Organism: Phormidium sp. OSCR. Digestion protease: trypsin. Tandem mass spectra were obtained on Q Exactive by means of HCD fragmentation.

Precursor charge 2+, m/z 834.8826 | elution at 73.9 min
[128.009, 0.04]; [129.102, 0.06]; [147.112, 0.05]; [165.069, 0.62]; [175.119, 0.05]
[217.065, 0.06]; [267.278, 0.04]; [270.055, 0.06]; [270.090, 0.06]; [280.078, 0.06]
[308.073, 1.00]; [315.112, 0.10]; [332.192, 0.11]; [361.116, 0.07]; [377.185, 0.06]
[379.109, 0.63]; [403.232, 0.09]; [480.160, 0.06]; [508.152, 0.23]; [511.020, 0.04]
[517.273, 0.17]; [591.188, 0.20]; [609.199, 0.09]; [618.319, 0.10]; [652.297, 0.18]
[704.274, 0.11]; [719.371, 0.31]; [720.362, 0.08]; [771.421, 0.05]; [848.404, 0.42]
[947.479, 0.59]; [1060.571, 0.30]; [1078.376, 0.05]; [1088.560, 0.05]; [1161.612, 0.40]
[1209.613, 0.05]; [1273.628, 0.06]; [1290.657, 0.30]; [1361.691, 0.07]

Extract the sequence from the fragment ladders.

The 2+ precursor ion, m/z 834.8826, has neutral mass 1667.751 Da.

Start at 19.018 (water plus a proton) and follow the y series from the C-terminus:
y1 147.112: +128.094 = K
y3 332.192: +185.080 = a gap that fits A + N, or G + Q (order open)
y4 403.232: +71.040 = A
y5 517.273: +114.041 = N
y6 618.319: +101.046 = T
y7 719.371: +101.052 = T
y8 848.404: +129.033 = E
y9 947.479: +99.075 = V
y10 1060.571: +113.092 = L/I
y11 1161.612: +101.041 = T
y12 1290.657: +129.045 = E
y13 1361.691: +71.034 = A
From the last y ion to the intact peptide (MH+): 307.07 = a gap that fits C(+57.02) + M(+15.99) (order open)

b ladder (N-terminus first), start = proton (1.007):
b2 308.073: +307.066 = a gap that fits C(+57.02) + M(+15.99) (order open)
b3 379.109: +71.036 = A
b4 508.152: +129.043 = E
b5 609.199: +101.047 = T

Combined: [307.066]AETLVETTNA[185.080]K. These steps give only the mass of each gap. Any L could be I.

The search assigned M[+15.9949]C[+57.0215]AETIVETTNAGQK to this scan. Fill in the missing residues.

M[+15.9949]C[+57.0215] accounts for the 307.066 gap (calc. 307.066).
GQ accounts for the 185.080 gap (calc. 185.080).
Whole peptide: calculated 1667.749 Da, measured 1667.751.

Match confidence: 99%
Fragment ions: 129.102: y1-18 | 147.112: y1 | 280.078: a2 | 308.073: b2 | 315.112: b3-64 | 332.192: y3 | 361.116: internal-C[+57.0215]AE | 379.109: b3 | 403.232: y4 | 480.160: a4 | 508.152: b4 | 517.273: y5 | 591.188: b5-18 | 609.199: b5 | 618.319: y6 | 704.274: b6-18 | 719.371: y7 | 848.404: y8 | 947.479: y9 | 1060.571: y10 | 1161.612: y11 | 1273.628: y12-17 | 1290.657: y12 | 1361.691: y13